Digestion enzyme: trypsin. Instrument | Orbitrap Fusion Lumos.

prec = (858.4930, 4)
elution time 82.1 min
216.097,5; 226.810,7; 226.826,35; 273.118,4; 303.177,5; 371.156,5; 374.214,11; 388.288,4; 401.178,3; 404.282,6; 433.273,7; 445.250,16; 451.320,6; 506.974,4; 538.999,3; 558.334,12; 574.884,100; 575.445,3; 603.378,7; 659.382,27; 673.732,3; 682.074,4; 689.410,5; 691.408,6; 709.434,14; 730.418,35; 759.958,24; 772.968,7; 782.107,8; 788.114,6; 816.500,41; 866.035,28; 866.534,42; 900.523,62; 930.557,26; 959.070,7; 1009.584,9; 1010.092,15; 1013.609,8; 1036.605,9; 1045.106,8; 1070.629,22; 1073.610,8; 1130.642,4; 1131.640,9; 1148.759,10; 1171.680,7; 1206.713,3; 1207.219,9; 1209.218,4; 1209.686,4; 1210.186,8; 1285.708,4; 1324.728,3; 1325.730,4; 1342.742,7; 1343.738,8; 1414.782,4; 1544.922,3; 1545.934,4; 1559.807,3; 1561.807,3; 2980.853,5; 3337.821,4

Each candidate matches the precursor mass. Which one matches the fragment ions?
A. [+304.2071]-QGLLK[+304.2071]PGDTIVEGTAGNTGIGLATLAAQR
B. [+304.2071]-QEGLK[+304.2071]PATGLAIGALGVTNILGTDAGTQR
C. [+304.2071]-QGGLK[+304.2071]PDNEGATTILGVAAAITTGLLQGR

Selected: A, [+304.2071]-QGLLK[+304.2071]PGDTIVEGTAGNTGIGLATLAAQR. b and y ions that find a matching peak: 28 for A, 3 for B and 3 for C.

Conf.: 99%
Peak annotations: {"y2+": 303.177, "y3+": 374.214, "y4+": 445.250, "y5+": 558.334, "y6+": 659.382, "y7+": 730.418, "y9+": 900.523, "y10+": 1013.609, "y11+": 1070.629, "y12+": 1171.680, "y13+": 1285.708, "y14+": 1342.742, "y26++": 1414.782, "b1+": 433.273, "b3+": 603.378, "b5+": 1148.759, "b5++": 574.884, "b8++": 709.434, "b9++": 759.958, "b10++": 816.500, "b11++": 866.035, "b12++": 930.557, "b13++": 959.070, "b14++": 1009.584, "b15++": 1045.106, "b16++": 1073.610, "b17++": 1130.642, "b19++": 1209.686, "y14-H2O+": 1324.728, "int. NT": 216.097, "int. GNT": 273.118, "int. PGDT": 371.156, "b11++ 13C": 866.534, "b14++ 13C": 1010.092, "b19++ 13C": 1210.186, "y14-H2O+ 13C": 1325.730, "y14+ 13C": 1343.738}